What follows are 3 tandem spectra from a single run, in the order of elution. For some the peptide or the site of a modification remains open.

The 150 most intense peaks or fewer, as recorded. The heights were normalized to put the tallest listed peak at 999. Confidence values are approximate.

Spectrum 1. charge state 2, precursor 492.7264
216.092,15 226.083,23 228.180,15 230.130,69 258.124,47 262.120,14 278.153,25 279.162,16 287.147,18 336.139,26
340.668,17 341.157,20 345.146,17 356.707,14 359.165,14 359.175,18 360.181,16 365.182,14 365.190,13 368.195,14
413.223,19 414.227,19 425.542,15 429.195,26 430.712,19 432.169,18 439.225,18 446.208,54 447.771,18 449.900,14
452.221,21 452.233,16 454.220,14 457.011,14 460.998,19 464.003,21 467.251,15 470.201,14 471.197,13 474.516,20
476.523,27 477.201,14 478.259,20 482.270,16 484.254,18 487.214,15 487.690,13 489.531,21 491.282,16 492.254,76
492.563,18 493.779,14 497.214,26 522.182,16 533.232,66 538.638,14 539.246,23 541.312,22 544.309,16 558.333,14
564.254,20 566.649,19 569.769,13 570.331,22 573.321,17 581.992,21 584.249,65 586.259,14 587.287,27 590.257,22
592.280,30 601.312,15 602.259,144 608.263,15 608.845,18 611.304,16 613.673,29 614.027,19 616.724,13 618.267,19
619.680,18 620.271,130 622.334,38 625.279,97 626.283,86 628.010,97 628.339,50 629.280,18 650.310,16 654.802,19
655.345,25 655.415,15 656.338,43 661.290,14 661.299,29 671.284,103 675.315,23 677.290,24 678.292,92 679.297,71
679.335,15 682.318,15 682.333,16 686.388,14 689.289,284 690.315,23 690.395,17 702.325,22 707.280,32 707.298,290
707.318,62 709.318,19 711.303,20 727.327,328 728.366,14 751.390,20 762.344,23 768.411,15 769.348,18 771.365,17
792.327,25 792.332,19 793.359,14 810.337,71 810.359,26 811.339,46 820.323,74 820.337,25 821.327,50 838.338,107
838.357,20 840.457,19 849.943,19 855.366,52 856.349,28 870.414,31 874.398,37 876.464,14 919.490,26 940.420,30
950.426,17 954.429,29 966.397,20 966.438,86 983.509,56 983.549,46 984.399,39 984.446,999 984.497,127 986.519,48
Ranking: not identified

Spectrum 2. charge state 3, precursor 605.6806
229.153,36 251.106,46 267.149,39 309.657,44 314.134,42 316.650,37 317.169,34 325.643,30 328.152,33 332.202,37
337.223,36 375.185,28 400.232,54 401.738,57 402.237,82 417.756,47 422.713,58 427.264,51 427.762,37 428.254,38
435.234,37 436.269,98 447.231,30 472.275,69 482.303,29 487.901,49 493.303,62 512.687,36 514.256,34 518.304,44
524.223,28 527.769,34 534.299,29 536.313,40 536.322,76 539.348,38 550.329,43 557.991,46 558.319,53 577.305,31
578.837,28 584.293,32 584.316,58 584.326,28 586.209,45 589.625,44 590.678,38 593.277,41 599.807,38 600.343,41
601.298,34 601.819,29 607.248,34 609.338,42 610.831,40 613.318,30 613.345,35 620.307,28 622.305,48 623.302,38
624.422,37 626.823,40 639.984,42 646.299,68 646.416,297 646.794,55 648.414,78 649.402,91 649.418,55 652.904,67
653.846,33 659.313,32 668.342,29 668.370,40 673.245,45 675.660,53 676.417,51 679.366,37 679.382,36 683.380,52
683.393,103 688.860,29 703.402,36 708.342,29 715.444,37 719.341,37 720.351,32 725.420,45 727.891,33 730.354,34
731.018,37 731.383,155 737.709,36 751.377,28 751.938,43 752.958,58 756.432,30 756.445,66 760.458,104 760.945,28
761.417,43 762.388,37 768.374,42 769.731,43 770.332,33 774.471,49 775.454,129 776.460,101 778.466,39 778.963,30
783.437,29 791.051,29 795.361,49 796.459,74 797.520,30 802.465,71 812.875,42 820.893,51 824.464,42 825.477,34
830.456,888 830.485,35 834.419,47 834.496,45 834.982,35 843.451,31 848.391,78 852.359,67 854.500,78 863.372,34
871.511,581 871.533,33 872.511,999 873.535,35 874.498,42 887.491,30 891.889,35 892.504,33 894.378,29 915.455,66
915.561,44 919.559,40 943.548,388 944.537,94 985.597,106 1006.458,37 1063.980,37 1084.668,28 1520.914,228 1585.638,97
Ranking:
- FFVSHLVLPQ(deam)TVSVLK: very likely
Chemical formula: C88H139N19O22; Mass error: -7.8 ppm; Share of listed intensity explained: 39%; Stretches of unproven order: V3-H5, T11-L15
Peak labels: 267.15 (a2), 309.66 (b5++), 328.15 (int(PQ(deam)T)), 428.25 (y8-NH3++), 472.28 (b8++), 493.30 (y9++), 514.26 (int(PQ(deam)TVS)), 613.32 (int(PQ(deam)TVSV)), 646.42 (y6), 731.38 (b6), 775.45 (y7), 776.46 (y7 iso1), 802.47 (a7), 830.46 (b7), 834.50 (y15++), 834.98 (b15++), 854.50 (y8-H2O), 872.51 (y8), 943.55 (b8), 985.60 (y9), 1084.67 (y10), 1520.91 (y14)

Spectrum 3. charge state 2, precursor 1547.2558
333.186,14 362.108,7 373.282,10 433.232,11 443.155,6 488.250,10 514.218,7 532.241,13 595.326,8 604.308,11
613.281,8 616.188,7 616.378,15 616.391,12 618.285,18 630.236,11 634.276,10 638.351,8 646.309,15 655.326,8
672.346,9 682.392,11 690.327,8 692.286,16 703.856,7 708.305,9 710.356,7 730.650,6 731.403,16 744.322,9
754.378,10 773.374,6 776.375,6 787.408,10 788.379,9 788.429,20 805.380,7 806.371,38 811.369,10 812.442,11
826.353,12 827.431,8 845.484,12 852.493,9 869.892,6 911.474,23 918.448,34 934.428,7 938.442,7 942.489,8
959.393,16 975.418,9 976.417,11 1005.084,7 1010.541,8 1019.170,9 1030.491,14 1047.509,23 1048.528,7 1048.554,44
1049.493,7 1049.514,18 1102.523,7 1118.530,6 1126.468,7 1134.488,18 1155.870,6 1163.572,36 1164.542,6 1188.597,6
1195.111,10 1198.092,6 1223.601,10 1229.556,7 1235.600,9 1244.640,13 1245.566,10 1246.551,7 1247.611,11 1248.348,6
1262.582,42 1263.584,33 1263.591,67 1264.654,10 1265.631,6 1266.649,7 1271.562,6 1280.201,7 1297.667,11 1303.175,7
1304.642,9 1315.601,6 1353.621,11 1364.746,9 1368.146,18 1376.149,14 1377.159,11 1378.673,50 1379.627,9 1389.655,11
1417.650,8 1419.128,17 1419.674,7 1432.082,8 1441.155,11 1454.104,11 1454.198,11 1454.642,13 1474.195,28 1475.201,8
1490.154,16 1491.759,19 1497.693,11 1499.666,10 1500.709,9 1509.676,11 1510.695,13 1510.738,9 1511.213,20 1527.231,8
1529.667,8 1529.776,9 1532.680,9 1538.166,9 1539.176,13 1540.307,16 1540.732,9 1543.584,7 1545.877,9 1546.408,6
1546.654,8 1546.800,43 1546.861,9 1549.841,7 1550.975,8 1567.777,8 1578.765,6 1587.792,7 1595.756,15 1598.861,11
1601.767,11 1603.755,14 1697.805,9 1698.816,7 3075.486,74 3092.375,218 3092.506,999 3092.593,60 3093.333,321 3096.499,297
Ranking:
- VIEFNSDLESQPELLNTDPYGDGWIIK selected as M+1: likely
- VIEFNSDLESQ(deam)PELLNTDPYGDGWIIK: long shot
The extra dalton could be deamidation or an isotope peak.
Peak labels under the best match: 373.28 (y3), 616.38 (y5), 672.35 (b6-H2O), 731.40 (y6), 788.43 (y7), 805.38 (b7), 918.45 (b8), 1030.49 (b9-NH3), 1047.51 (b9), 1048.55 (y9), 1163.57 (y10), 1245.57 (b11-NH3), 1247.61 (y11-NH3), 1262.58 (b11), 1263.58 (b11 iso1), 1263.59 (b11 iso1), 1376.15 (y24++), 1378.67 (y12), 1491.76 (y13), 1587.79 (y14-NH3), 1601.77 (b14), 1697.81 (b15-NH3), 1698.82 (b15-NH3 iso1), 3092.51 (prec)

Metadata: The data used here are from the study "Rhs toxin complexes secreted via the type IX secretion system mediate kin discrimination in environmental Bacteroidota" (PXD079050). The sample material stems from Chryseobacterium nematophagum. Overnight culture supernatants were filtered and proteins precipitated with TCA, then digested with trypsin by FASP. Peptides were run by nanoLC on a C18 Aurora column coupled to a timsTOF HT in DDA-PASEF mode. Protein digestion was performed with trypsin. Source instrument: timsTOF HT.